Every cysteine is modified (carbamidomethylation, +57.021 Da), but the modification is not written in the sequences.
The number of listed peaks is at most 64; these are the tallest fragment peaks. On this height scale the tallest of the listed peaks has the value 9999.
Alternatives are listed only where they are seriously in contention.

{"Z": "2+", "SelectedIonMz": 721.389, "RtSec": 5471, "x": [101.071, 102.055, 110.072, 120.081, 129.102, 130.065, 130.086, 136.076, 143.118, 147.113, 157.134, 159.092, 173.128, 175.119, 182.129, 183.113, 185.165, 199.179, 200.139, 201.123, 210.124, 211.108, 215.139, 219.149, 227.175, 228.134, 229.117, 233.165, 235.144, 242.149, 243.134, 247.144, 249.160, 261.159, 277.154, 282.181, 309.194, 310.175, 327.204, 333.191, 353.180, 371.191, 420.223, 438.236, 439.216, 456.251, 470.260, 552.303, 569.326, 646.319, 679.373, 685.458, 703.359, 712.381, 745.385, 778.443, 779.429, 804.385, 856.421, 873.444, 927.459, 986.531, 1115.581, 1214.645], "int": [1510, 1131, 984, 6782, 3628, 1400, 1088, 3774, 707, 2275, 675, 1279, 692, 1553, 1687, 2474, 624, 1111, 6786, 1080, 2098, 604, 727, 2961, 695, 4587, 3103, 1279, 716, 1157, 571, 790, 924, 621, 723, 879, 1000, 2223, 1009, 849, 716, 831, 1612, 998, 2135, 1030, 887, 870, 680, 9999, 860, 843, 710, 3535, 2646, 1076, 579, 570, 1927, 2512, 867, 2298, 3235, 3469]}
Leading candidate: QVVEIQVPESWK
Match probability: 0.99
Molecular formula: C66H104N16O20
Intensity explained: 69%
Bond coverage: 9 of 11
Fragment annotation: y_5 646.319 | a_2 200.139 | b_2 228.134 | y_1-H2O 129.102 | p-H2O^2 712.381 | y_10 1214.645 | y_9 1115.581 | int(VE) 229.117 | y_6 745.385 | y_7 873.444 | y_8 986.531 | y_1 147.113 | b_3-NH3 310.175 | b_4-NH3 439.216 | b_2-H2O 210.124 | y_7-NH3 856.421 | y_3 420.223 | a_1 101.071 | Imm-W 159.092 | int(IQ) 242.149 | Imm-E 102.055 | y_1-NH3 130.086 | int(VE-CO) 201.123 | b_7-H2O 778.443 | b_4 456.251 | b_3 327.204 | b_3-H2O 309.194 | b_4-H2O 438.236 | int(VEIQ) 470.260 | b_5-NH3 552.303 | b_6-H2O 679.373 | y_2 333.191 | int(EIQ) 371.191 | int(EI-CO) 215.139 | int(EIQ-H2O) 353.180 | b_5 569.326 | b_2-NH3 211.108 | b_7-NH3 779.429 | int(EI) 243.134

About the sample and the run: Digestion was done with trypsin.